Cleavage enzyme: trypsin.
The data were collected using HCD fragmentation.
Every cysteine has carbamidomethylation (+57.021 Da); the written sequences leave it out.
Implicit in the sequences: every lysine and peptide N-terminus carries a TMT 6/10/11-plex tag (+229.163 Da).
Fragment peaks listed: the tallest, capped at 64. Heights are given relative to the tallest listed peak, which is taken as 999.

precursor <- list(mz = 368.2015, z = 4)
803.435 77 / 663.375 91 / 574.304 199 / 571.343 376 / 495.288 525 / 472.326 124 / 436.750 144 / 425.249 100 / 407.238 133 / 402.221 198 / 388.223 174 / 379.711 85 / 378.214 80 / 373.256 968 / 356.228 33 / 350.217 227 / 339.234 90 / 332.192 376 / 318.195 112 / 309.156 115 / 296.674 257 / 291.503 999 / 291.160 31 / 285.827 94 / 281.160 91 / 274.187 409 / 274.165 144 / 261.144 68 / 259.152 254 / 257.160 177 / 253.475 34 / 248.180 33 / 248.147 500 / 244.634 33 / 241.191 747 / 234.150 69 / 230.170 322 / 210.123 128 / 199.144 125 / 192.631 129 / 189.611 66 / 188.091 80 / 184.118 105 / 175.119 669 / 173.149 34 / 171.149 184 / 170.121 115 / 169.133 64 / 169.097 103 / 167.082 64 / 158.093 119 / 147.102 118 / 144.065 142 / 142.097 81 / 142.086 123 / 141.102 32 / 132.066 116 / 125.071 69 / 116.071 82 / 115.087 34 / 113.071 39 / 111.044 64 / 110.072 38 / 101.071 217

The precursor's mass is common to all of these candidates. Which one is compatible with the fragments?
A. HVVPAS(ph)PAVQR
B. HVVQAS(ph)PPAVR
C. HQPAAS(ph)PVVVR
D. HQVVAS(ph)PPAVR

C, namely HQPAAS(ph)PVVVR.

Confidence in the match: 99%
Fragment matches:
101.07,immonium Q
110.07,immonium H
141.10,internal-PA-CO
158.09,y1-NH3
169.10,internal-PA
171.15,internal-VV-CO
175.12,y1
184.12,b1²⁺
199.14,internal-VV
230.17,whole tag
248.15,b2²⁺
257.16,y2-NH3
274.19,y2
296.67,b3²⁺
332.19,b4²⁺
339.23,a1
356.23,y3-NH3
373.26,y3
402.22,b6-H3PO4²⁺
472.33,y4
495.29,b2
663.38,b4
803.44,b6-H3PO4